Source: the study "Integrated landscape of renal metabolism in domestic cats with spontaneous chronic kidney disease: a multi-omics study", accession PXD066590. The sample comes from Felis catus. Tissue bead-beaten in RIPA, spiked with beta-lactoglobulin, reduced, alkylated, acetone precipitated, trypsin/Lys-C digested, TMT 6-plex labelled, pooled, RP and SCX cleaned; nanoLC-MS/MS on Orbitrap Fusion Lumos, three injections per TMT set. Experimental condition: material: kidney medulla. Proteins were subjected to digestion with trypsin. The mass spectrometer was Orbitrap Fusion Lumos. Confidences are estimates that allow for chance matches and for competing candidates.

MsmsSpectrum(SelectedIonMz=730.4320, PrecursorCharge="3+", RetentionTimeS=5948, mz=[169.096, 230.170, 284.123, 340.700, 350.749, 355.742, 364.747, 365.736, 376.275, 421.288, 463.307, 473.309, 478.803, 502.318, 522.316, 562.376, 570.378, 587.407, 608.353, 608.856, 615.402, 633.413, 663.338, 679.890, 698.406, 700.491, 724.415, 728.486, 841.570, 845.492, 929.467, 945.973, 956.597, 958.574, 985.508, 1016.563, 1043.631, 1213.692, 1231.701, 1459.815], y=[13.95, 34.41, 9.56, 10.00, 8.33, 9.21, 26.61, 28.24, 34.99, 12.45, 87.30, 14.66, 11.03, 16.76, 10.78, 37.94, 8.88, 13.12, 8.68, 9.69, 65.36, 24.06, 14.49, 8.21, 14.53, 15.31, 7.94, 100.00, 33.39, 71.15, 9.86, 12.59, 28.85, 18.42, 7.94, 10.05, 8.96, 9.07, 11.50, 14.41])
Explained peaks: 376.275 [y1 +K(+229.16)], 463.307 [y2 +S], 562.376 [y3 +V], 633.413 [y4 +A], 365.736 [y5(2+) +P], 845.492 [y6 +D], 958.574 [y7 +I], 502.318 [b3 +K(+229.16)GS], 615.402 [b4 +L], 728.486 [b5 +L], 364.747 [b5(2+)], 841.570 [b6 +I], 421.288 [b6(2+)], 956.597 [b7 +D], 478.803 [b7(2+)], 1043.631 [b8 +S], 522.316 [b8(2+)], 1231.701 [b10 +ST], 1459.815 [b12 +ID], 355.742 [b5-18(2+)], 1213.692 [b10-18], 587.407 [a4], 700.491 [a5], 169.096 [int(PA)], 284.123 [int(DPA)], 230.170 [cleaved tag]
Peptide: K(+229.16)GSLLIDSSTIDPAVSK(+229.16)
Confidence in the match: fairly high, 95%
Modifications: a TMT 6/10/11-plex tag on K1 and a TMT 6/10/11-plex tag on K17 | Share of listed intensity explained: 84% | Cleavages seen: 13 of 16 | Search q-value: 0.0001 | Source protein: 3-hydroxyisobutyrate dehydrogenase (HIBADH, A0ABI7XB76) | Protein positions: 125-141 | Species: Felis catus